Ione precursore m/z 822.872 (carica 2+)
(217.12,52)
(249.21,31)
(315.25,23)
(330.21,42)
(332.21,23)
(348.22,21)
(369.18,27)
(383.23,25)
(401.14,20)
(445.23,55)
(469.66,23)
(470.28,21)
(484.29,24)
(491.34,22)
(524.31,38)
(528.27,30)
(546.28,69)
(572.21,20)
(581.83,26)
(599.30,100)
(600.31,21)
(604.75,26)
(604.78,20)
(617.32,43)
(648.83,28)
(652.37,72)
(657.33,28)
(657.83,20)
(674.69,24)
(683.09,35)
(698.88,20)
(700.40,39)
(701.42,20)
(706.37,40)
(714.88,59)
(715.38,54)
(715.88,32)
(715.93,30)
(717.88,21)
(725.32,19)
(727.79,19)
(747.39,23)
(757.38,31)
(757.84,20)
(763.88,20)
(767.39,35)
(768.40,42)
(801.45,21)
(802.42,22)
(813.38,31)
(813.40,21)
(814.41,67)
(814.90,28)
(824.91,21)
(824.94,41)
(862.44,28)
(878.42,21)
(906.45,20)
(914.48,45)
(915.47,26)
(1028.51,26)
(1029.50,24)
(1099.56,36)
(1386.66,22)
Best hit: SEIDTANFDQEFTK [99%]
Mods: none
Calculated mass: 1643.7315 Da
Explained intensity: 39%
Bond coverage: 9 of 13
Protein match: Serine/threonine-protein kinase YPK2/YKR2 (YPK2, P18961)
Protein's organism: Saccharomyces cerevisiae
Precursor neutral mass: 1643.729 Da
Peak annotations: b2 = 217.12; b3 = 330.21; b4 = 445.23; y4 = 524.31; b5-H2O = 528.27; b5 = 546.28; b6-H2O = 599.30; b6-H2O isotope = 600.31; b6 = 617.32; y5 = 652.37; y12++ = 714.88; y6 = 767.39; p-H2O++ = 813.38; b8 = 878.42; y7 = 914.48; y7 isotope = 915.47; y8 = 1028.51; y9 = 1099.56

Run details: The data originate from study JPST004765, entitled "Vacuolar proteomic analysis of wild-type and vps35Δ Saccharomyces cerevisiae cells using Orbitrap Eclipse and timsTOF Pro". Organism: Saccharomyces cerevisiae. Vacuoles isolated from stationary-phase yeast cells; label-free LC-MS/MS acquired on Orbitrap Eclipse and timsTOF Pro for cross-validation. Recorded for this sample: strain: BY4741; material: isolated vacuoles; genotype: wild type; time: stationary phase. Proteolysis was carried out with trypsin. Low-resolution MS/MS; allow 0.5 m/z on fragment masses.